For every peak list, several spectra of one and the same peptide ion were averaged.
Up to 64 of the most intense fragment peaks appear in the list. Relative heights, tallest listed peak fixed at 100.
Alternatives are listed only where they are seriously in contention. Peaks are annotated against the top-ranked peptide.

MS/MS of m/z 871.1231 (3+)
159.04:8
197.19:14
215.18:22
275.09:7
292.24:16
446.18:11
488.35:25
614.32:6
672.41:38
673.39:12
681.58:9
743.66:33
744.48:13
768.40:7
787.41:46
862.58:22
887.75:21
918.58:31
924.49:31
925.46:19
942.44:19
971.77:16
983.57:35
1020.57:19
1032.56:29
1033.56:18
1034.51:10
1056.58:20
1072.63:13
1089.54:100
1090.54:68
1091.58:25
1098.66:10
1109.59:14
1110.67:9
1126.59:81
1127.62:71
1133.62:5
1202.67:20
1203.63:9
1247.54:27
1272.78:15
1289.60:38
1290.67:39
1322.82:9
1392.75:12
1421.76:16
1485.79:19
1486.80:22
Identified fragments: 488.35 = y4+; 672.41 = y6+ +AI; 787.41 = y7+ +D; 918.58 = y8+ +M; 1032.56 = y9+ +N; 1089.54 = y10+ +G; 1202.67 = y11+ +L; 1289.60 = y12+ +S; 1485.79 = y14+ +PV; 743.66 = y14++; 614.32 = b6+; 942.44 = b9+ +QLS; 1126.59 = b11+ +LA; 1322.82 = b13+ +PV; 924.49 = b9-H2O+; 1109.59 = b11-NH3+; 1392.75 = b14-NH3+; 1098.66 = a11+; 673.39 = y6+ 13C; 1033.56 = y9+ 13C; 1090.54 = y10+ 13C; 1110.67 = b11-NH3+ 13C; 1127.62 = b11+ 13C; 1203.63 = y11+ 13C; 1486.80 = y14+ 13C
Top hit: APYGQPQLSLAPVSLGNMDAIDVVR
Probability correct: 0.90
Modifications: none
Elemental formula: C115H187N31O36S
Monoisotopic mass: 2610.3476 Da
Bonds covered: 11 of 24
From protein: Fe(3+) dicitrate transport protein FecA (fecA, P13036)
Location: 205-229
Taxon: Escherichia coli
Residues whose order the peaks leave open: A1-P6, Q7-S9, L10-A11, P12-V13, A20-I21, D22-R25

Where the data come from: The sample was taken from Escherichia coli. Which fragmentation method? HCD. Low-resolution MS/MS; allow 0.5 m/z on fragment masses.